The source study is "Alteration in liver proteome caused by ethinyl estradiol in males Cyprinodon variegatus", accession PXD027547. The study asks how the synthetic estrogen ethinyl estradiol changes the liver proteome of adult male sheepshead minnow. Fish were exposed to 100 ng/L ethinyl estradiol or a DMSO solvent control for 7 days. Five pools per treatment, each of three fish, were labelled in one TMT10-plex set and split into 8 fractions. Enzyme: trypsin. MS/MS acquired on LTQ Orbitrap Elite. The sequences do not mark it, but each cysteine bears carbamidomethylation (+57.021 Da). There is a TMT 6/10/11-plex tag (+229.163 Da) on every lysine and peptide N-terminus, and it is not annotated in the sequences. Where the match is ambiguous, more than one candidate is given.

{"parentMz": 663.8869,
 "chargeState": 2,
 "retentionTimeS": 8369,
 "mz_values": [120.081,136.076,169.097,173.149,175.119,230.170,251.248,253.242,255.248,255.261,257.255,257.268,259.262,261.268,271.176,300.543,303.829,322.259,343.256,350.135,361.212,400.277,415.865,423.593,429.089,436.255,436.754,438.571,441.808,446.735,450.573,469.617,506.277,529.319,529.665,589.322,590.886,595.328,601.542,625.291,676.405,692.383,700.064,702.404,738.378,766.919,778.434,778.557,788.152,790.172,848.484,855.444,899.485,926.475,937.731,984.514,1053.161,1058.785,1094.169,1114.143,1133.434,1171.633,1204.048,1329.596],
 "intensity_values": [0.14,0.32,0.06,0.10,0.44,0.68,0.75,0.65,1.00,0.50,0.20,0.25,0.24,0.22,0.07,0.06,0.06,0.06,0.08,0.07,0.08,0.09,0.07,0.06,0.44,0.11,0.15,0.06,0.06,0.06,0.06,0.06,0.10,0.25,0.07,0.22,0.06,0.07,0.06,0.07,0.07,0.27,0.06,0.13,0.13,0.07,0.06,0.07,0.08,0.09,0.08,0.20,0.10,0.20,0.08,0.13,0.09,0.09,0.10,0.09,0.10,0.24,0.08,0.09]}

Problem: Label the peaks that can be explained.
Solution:
y1	175.119
y8	984.514
b1	343.256
b2	400.277
b3	529.319
b4	692.383
b5	855.444
b6	926.475
y2-NH3	271.176
Imm-Y	136.076
whole tag	230.170

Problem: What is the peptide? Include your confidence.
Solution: LGEYYALLR
Confidence: 0.99
Competing matches: n/a

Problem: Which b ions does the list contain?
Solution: b1, b2, b3, b4, b5 and b6.

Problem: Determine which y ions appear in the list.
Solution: y1 and y8.